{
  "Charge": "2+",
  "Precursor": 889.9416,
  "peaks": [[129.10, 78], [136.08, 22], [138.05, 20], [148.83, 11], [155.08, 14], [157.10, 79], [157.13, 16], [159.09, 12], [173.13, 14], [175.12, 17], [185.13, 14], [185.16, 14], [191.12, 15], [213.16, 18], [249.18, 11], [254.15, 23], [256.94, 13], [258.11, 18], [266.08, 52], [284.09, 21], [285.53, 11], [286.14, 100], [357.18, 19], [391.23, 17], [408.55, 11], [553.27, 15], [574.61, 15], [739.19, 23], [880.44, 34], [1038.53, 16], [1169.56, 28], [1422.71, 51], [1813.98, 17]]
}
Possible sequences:
#1 [Carbamyl]-LEAPGVMSAFDLNPFK (40%)
Matched peaks: y3 = 391.23; y7 = 880.44; y9 = 1038.53; y10 = 1169.56; y13 = 1422.71; b1 = 157.10; b2 = 286.14; b3 = 357.18; a1 = 129.10; int. PG = 155.08; int. PGV = 254.15

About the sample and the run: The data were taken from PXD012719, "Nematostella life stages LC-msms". Species of origin: Nematostella vectensis. The peptides result from digestion with trypsin. The mass spectrometer used for acquisition was Q Exactive. These are deconvoluted peaks, so an ion of higher charge, the precursor included, can appear at its 1+ m/z.